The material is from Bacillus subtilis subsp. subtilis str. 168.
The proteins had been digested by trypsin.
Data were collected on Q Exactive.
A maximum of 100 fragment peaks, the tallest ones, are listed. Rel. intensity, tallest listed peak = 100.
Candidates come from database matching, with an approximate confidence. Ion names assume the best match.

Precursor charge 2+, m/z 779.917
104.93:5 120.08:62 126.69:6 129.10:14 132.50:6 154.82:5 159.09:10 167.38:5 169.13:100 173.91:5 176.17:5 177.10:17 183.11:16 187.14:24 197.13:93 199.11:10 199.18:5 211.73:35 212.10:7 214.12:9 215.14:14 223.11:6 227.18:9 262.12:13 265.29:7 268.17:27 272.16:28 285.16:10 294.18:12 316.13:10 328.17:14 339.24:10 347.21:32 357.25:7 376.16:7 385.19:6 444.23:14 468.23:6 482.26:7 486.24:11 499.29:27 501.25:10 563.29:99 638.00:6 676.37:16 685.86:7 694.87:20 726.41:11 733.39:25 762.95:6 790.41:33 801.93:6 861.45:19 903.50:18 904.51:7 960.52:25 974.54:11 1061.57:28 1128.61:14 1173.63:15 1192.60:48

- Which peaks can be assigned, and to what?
  y1-H2O 129.10, b3 268.17, int(SAI) 272.16, int(PAM[Oxidation]) 316.13, int(PVM) 328.17, int(PVMSA) 486.24, y5-CH4SO 499.29, y5 563.29, y6 676.37, y13-H2O 2+ 685.86, y13 2+ 694.87, y7-CH4SO 726.41, y7 790.41, y8 903.50, y9 974.54, y10 1061.57, y11-CH4SO 1128.61, y11 1192.60

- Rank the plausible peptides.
  GLPVMSAINLPAM[Oxidation]TK (99%)